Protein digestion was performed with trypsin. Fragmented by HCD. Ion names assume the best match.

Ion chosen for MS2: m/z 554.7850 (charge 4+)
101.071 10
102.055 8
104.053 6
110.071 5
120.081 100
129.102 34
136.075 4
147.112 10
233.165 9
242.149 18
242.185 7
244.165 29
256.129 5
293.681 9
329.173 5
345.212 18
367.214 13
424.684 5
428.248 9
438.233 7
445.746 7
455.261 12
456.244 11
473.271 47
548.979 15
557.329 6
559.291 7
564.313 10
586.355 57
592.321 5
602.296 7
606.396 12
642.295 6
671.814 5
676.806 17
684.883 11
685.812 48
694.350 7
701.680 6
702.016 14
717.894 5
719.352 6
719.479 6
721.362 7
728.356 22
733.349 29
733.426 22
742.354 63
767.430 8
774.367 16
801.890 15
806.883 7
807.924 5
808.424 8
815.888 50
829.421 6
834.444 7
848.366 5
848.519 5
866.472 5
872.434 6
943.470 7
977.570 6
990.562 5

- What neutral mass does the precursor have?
  Take the m/z, subtract 1.00728, multiply what remains by 4, and you get 2215.111 Da.

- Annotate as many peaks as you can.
  147.112 → y1 +K
244.165 → y2 +P
345.212 → y3 +T
473.271 → y4 +Q
586.355 → y5 +L
293.681 → y5^2+
733.426 → y6 +F
367.214 → y6^2+
990.562 → y9 +GSL
564.313 → y10^2+ +H
684.883 → y12^2+ +LQ
807.924 → y14^2+ +MD
602.296 → b5
848.366 → b7 +MD
424.684 → b7^2+
642.295 → b11^2+
685.812 → b12^2+ +S
742.354 → b13^2+ +L
815.888 → b14^2+ +F
872.434 → b15^2+ +L
455.261 → y4-H2O
456.244 → y4-NH3
676.806 → b12-H2O^2+
806.883 → b14-H2O^2+
129.102 → a1
242.149 → internal-LQ
101.071 → Imm-Q
102.055 → Imm-E
104.053 → Imm-M
110.071 → Imm-H
120.081 → Imm-F
808.424 → y14^2+ isotope

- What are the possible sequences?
  [+43.0058]-LKGEMMDLQHGSLFLQTPK (prob. 99%)

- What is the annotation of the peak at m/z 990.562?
  The ion observed at m/z 990.562 is y9. It represents the last 9 residues (GSLFLQTPK), charge 1+.

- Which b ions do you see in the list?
  b5, b7, b11, b12, b13, b14 and b15.

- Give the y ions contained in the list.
  y1, y2, y3, y4, y5, y6, y9, y10, y12 and y14.

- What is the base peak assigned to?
  m/z: 120.081 | Ion: Imm-F | Description: the immonium ion of phenylalanine